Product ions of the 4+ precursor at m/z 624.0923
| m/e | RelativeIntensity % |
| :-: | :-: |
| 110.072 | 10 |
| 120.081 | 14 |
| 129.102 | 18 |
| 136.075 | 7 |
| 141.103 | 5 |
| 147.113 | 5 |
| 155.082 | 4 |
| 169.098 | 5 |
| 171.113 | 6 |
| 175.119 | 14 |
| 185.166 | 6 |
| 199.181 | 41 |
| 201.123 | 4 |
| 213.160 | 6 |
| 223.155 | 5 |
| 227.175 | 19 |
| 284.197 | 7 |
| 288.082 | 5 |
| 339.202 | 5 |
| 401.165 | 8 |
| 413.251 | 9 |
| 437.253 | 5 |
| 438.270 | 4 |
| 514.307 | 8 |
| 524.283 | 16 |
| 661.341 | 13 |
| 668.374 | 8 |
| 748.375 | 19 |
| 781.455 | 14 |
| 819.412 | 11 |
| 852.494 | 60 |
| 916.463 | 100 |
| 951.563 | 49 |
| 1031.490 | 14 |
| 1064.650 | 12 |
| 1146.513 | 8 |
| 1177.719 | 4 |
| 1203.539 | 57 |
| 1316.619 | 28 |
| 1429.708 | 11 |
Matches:
- KQGVTPGLAVILIGDDPASHSYVR: 99%
Modified residues: none; Theoretical neutral mass: 2492.3387 Da; Mass error: +0.5 ppm; Bond coverage: 17 of 23; Order not fixed by the main ion series: K1-V4, T5-G7, Y22-V23
Assigned peaks: y1 at 175.12, y3 at 437.25, y4 at 524.28, y5 at 661.34, y6 at 748.38, y7 at 819.41, y8 at 916.46, y9 at 1031.49, y10 at 1146.51, y11 at 1203.54, y12 at 1316.62, y13 at 1429.71, b4 at 413.25, b7 at 668.37, b8 at 781.46, b9 at 852.49, b10 at 951.56, b11 at 1064.65, b2-18^2 at 120.08, int PA-28 at 141.10, int PG at 155.08, int PA at 169.10, int GL at 171.11, int VI-28 at 185.17, int IL-28 at 199.18, int VT at 201.12, int VI at 213.16, int IL at 227.18, int LAV at 284.20, int GDD at 288.08, int PGLA at 339.20, int IGDD at 401.17, int PGLAV at 438.27, H immonium at 110.07, Y immonium at 136.08

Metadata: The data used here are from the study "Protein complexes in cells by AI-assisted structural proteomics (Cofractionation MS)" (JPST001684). The sample was sourced from Bacillus subtilis subsp. subtilis str. 168. Sample conditions: strain: 168. Protease: trypsin. MS used: Q Exactive.